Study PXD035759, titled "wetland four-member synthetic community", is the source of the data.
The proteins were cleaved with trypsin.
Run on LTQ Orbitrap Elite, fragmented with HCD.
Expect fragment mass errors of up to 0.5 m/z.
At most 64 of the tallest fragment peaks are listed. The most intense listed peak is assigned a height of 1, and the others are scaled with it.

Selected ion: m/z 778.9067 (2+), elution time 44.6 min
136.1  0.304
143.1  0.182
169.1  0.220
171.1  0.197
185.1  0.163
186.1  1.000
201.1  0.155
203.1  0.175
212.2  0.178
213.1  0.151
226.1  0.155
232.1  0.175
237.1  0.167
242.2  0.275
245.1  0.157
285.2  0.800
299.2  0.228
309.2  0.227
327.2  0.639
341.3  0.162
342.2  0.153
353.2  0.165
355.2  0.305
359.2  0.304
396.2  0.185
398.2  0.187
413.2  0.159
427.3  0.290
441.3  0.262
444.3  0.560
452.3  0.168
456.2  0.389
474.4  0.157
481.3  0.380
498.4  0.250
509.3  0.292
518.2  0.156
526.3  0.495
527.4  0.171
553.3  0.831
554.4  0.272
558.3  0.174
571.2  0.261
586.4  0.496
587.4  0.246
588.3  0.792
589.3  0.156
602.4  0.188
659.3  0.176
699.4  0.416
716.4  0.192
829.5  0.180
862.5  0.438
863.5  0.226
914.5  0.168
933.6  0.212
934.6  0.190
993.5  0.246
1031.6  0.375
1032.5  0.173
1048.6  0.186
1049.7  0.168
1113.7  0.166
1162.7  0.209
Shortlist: {"GQVLGAPTQFNPSGIA": "99%"}
Mods: none
Elemental formula: C69H109N19O22
Monoisotopic mass: 1555.7995 Da
Error: -0.4 ppm
Protein match: Extracellular solute-binding protein family 1 (Ccel_2112, B8I424)
Species: Ruminiclostridium cellulolyticum
Neutral mass: 1555.799 Da
Residues the ladder does not order: G1-Q2, G5-A6, P7-F10, P12-G14, I15-A16
Annotated peaks:
mz,ion
203.1,y2 +IA
444.3,y5 +PSG
558.3,y6 +N
1031.6,y10
186.1,b2 +GQ
285.2,b3 +V
398.2,b4 +L
526.3,b6 +GA
1113.7,b11
185.1,y2-H2O
242.2,y3-H2O
169.1,b2-NH3
509.3,b6-NH3
427.3,a5
498.4,a6
527.4,b6 iso1
1032.5,y10 iso1